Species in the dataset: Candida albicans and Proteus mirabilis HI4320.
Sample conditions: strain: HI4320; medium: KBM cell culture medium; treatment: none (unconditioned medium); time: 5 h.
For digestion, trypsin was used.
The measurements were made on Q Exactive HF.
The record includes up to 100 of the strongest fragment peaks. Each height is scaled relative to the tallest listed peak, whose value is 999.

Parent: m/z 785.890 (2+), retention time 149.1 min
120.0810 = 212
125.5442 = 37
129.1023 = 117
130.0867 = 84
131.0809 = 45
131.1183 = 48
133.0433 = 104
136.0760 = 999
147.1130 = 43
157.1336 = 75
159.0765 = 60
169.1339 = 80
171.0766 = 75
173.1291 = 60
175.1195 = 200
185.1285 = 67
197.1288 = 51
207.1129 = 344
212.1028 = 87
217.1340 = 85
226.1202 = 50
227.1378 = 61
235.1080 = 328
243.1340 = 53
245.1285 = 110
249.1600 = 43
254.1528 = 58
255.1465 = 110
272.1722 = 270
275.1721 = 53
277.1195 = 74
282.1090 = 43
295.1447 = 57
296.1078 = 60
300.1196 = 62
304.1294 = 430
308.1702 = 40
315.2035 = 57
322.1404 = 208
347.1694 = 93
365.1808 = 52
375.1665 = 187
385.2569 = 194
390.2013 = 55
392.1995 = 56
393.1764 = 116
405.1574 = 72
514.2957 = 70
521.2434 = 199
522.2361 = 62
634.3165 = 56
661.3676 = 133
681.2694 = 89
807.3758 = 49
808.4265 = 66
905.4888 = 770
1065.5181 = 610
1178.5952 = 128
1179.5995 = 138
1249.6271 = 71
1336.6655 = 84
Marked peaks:
175.12  y1 +R
272.17  y2 +P
385.26  y3 +I
514.30  y4 +E
661.37  y5 +F
808.43  y6 +F
905.49  y7 +P
1065.52  y8 +C(cam)
1178.60  y9 +I
1249.63  y10 +A
1336.67  y11 +S
235.11  b2 +YA
322.14  b3 +S
393.18  b4 +A
255.15  y2-NH3
304.13  b3-H2O
375.17  b4-H2O
207.11  a2
365.18  a4
131.08  int. AS-CO
157.13  int. AI-CO
159.08  int. AS
185.13  int. AI
217.13  int. PF-CO
243.13  int. EI
245.13  int. PF
277.12  int. FE
295.14  int. FF
390.20  int. FEI
392.20  int. PFF
405.16  int. C(cam)PF
521.24  int. PFFE
120.08  immonium F
133.04  immonium C(cam)
136.08  immonium Y
1179.60  y9 M+1
ID: YASAIC(cam)PFFEIPR, almost certain
Modified residues: carbamidomethylation on C6 | Explained intensity: 81% | Organism: Proteus mirabilis | Precursor neutral mass: 1569.765 Da